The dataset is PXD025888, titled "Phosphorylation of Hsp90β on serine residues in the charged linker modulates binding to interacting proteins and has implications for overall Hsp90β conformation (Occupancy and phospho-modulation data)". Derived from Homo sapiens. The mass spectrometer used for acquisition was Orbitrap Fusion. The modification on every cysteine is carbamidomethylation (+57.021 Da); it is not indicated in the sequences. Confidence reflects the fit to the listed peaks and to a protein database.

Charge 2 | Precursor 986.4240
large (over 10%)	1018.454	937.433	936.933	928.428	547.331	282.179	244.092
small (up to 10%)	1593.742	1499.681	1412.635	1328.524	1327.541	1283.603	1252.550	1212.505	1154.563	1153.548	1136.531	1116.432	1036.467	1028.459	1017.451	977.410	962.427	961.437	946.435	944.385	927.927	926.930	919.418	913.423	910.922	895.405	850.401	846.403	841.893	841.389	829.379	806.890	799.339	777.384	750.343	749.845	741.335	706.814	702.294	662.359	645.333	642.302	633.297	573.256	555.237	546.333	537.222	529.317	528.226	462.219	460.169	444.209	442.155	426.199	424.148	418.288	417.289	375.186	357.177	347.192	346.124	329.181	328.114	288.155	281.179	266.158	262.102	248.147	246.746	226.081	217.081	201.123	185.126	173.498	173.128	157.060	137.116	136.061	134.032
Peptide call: SSSISEEK[+8.0142]GDS[+79.9663]DDEK[+8.0142]PR[+10.0083]
P(correct): 99%
Other possibilities: none close
Modifications: a heavy SILAC label on K8, phosphorylation on S11, a heavy SILAC label on K15 and a heavy SILAC label on R17 | Calculated monoisotopic mass: 1970.8316 Da | Precursor mass error: +0.9 ppm | Bond coverage: 12 of 16 | From protein: Apoptotic chromatin condensation inducer in the nucleus (ACIN1, Q9UKV3) | Location: 206-222 | Observed mass: 1970.833 Da | Stretches of unproven order: G9-D10
Assignments:
y1	185.126
y2	282.179
y3	418.288
y4	547.331
y5	662.359
y6	777.384
y7	944.385
y9	1116.432
y10	1252.550
y13++	799.339
b3	262.102
b4	375.186
b5	462.219
b10	1028.459
y4-H2O	529.317
y5-NH3	645.333
y7-H3PO4	846.403
y8-H3PO4	961.437
y9-H3PO4	1018.454
y10-H3PO4	1154.563
y11-H3PO4	1283.603
y11-H3PO4++	642.302
y12-H3PO4	1412.635
y13-H3PO4	1499.681
y13-H3PO4++	750.343
y14-H3PO4++	806.890
y15-H3PO4++	850.401
b2-H2O	157.060
b3-H2O	244.092
b4-H2O	357.177
b5-H2O	444.209
b6-H2O	573.256
b7-H2O	702.294
b12-H3PO4	1212.505
b13-H3PO4	1327.541
a4	347.192
parent-H3PO4++	937.433
parent-H2O++	977.410
internal SI-CO	173.128
internal SI	201.123
internal SE	217.081
internal EK[+8.0142]-H2O	248.147
internal EK[+8.0142]	266.158
internal SSI	288.155
internal SEE-H2O	328.114
internal SEE	346.124
y8-H3PO4 iso1	962.427
b13-H3PO4 iso1	1328.524